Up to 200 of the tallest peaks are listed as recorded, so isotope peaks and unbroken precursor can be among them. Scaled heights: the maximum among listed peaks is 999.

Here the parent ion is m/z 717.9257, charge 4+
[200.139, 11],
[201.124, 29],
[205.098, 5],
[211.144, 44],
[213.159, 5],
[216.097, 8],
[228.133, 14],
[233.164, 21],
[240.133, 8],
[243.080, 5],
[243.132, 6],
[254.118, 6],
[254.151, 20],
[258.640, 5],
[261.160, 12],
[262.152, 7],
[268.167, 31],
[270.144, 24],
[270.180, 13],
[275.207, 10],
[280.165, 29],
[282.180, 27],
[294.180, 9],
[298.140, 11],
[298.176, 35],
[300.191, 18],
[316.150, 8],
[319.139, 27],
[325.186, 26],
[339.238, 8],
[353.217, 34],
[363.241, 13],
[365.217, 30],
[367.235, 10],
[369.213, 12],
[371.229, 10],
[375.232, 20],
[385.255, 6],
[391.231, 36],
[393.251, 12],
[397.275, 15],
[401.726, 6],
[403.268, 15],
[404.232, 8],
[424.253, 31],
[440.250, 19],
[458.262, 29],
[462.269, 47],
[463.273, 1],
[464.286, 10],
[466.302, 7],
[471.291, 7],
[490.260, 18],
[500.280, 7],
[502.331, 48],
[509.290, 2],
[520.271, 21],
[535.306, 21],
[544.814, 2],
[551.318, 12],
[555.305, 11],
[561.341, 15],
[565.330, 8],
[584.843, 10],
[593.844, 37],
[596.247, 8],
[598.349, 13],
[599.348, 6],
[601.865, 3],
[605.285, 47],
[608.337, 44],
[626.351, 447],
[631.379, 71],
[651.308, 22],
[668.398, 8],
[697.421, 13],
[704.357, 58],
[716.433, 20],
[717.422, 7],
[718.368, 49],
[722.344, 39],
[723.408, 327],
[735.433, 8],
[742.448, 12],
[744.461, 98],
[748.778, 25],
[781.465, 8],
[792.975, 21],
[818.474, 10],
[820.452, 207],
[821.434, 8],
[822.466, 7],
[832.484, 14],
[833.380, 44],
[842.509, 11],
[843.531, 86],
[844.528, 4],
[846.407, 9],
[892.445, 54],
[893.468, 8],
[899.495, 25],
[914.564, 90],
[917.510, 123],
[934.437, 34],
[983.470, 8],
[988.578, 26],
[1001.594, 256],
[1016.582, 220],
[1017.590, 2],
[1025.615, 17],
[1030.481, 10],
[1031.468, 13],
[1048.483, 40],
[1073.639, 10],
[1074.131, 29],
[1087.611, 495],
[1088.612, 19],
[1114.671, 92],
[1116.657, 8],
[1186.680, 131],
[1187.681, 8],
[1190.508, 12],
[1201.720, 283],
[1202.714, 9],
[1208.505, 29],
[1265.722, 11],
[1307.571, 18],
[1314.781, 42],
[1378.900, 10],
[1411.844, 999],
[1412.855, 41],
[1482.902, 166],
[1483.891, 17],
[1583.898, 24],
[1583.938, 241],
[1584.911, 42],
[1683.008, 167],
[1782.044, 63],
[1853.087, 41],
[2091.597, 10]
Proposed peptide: KLDTPAPPPVAVVTAPISLSAVIEVQKK
P(correct): 99%
Modified residues: none
Molecular formula: C132H226N32O38
Calculated mass: 2867.6736 Da
Mass error: +0.0 ppm
Intensity explained: 82%
Bond coverage: 23 of 27
Neutral mass: 2867.674 Da
Stretches of unproven order: K1-T4
Assignments: 275.207 = y2; 403.268 = y3; 502.331 = y4; 631.379 = y5; 744.461 = y6; 843.531 = y7; 914.564 = y8; 1001.594 = y9; 1114.671 = y10; 1201.720 = y11; 1314.781 = y12; 1411.844 = y13; 471.291 = y13^3; 1482.902 = y14; 1583.938 = y15; 1683.008 = y16; 1782.044 = y17; 1853.087 = y18; 1073.639 = y21^2; 458.262 = b4; 555.305 = b5; 626.351 = b6; 723.408 = b7; 820.452 = b8; 917.510 = b9; 1016.582 = b10; 1087.611 = b11; 1186.680 = b12; 593.844 = b12^2; 385.255 = y3-18; 697.421 = y13-18^2; 440.250 = b4-18; 608.337 = b6-18; 401.726 = b8-18^2; 899.495 = b9-18; 500.280 = b10-17^2; 535.306 = b11-18^2; 584.843 = b12-18^2; 988.578 = a10; 200.139 = VQ-28 internal; 201.124 = VT internal; 211.144 = PI internal; 213.159 = VI internal; 228.133 = VQ internal; 243.132 = IE internal; 268.167 = PVA internal; 270.144 = TPA internal; 270.180 = VAV internal; 280.165 = PIS-18 internal; 282.180 = API internal; 294.180 = PPV internal; 298.176 = PIS internal; 300.191 = VVT internal; 365.217 = PPVA internal; 367.235 = PVAV internal; 369.213 = VTAP internal; 371.229 = AVVT internal; 391.231 = PPPV internal; 462.269 = PPPVA internal; 464.286 = PPVAV internal; 466.302 = PVAVV internal; 561.341 = PPPVAV internal; 463.273 = PPPVA internal 13C; 844.528 = y7 13C; 1017.590 = b10 13C; 1088.612 = b11 13C; 1187.681 = b12 13C; 1202.714 = y11 13C; 1412.855 = y13 13C
Likely co-fragmented peptide: GFNIDSLVVC[Carbamidomethyl]NTEVDDLSR (3+), giving 205.098 = b2; 262.152 = y2; 319.139 = b3; 375.232 = y3; 490.260 = y4; 605.285 = y5; 704.357 = y6; 1048.483 = y9

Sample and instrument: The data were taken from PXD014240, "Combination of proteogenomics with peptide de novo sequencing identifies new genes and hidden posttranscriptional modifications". Sampled organism(s): Sordaria macrospora. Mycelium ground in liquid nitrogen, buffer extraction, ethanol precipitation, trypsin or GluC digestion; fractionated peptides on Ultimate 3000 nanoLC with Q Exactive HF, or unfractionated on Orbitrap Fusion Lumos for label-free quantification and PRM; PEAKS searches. Cleaved with trypsin.